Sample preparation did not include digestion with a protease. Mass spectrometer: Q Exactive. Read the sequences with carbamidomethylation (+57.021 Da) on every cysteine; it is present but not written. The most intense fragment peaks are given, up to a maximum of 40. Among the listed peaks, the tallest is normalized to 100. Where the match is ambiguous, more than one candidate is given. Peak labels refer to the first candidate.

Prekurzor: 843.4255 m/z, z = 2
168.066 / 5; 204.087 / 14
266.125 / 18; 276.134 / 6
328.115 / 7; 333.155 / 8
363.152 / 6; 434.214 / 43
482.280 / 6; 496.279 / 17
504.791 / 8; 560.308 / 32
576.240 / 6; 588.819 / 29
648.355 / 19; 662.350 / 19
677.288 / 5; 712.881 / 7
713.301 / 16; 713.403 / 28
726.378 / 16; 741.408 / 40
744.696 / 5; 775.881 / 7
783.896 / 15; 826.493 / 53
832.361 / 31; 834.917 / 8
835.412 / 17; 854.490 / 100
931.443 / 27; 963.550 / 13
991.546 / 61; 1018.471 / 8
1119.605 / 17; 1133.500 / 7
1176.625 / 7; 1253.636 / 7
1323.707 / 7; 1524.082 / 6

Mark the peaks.
HQ internal: 266.125
FQ internal: 276.134
QGF internal: 333.155
y3: 363.152
b3: 434.214
b8^2: 496.279
b9^2: 560.308
b10^2: 588.819
b11^2: 662.350
y6-H2O: 677.288
b12^2: 726.378
b6: 741.408
b13^2: 783.896
a7: 826.493
y7: 832.361
precursor-NH3^2: 834.917
b7: 854.490
a8: 963.550
b8: 991.546
b9: 1119.605
b10: 1176.625
b11: 1323.707

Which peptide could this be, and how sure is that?
* RYNPPIIHQGFQDT | 0.99

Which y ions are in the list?
y3 and y7.

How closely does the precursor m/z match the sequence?
Using the theoretical m/z of 843.4234, one obtains an error of +2.5 ppm.